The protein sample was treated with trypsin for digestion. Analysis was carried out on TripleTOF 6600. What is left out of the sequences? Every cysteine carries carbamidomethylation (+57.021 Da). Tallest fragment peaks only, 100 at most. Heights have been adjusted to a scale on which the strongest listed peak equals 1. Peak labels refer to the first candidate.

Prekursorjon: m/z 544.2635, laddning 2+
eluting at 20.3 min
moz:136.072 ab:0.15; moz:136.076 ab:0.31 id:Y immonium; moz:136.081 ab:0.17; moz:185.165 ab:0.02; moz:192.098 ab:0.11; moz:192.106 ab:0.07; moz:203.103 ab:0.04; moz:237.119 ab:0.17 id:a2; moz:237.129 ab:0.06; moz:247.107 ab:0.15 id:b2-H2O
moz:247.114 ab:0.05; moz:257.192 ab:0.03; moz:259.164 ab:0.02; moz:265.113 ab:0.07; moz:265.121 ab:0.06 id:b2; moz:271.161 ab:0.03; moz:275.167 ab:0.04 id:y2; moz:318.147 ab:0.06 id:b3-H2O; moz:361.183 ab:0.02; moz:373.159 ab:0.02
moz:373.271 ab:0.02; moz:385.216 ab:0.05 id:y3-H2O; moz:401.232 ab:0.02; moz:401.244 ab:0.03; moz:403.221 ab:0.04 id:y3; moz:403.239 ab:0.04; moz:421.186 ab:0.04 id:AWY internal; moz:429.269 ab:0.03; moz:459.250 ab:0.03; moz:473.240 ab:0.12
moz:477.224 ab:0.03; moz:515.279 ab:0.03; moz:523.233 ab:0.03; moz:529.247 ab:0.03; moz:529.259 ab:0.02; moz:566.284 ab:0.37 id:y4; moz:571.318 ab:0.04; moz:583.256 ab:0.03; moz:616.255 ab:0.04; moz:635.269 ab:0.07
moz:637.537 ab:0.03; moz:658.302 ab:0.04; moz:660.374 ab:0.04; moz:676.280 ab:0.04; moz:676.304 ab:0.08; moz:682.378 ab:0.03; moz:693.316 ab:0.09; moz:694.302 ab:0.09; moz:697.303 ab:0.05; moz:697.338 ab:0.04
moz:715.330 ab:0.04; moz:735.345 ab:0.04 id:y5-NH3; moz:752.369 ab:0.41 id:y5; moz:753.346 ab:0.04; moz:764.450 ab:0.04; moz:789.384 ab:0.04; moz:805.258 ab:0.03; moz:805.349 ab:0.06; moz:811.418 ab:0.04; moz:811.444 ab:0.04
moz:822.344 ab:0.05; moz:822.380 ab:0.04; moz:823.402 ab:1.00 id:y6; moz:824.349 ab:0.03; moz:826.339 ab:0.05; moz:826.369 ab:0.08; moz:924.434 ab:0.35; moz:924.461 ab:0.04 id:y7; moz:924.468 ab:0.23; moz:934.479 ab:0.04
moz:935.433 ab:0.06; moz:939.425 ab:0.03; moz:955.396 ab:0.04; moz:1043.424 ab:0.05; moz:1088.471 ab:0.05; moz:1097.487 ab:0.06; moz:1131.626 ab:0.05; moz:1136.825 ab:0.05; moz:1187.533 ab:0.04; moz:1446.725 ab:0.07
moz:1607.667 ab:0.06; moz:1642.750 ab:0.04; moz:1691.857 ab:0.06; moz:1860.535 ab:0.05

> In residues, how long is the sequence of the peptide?
8 residues long.

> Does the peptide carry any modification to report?
None to report.

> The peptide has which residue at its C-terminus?
Lysine, K.

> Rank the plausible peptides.
YTAWYQQK
Probability: 99%
Could also be: none

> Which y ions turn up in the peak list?
y2, y3, y4, y5, y6 and y7.

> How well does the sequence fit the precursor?
Theory gives m/z 544.2640; the error is then -0.9 ppm.

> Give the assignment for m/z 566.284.
Ion: y4. m/z: 566.284. Corresponds to the last 4 residues (YQQK), charge 1+.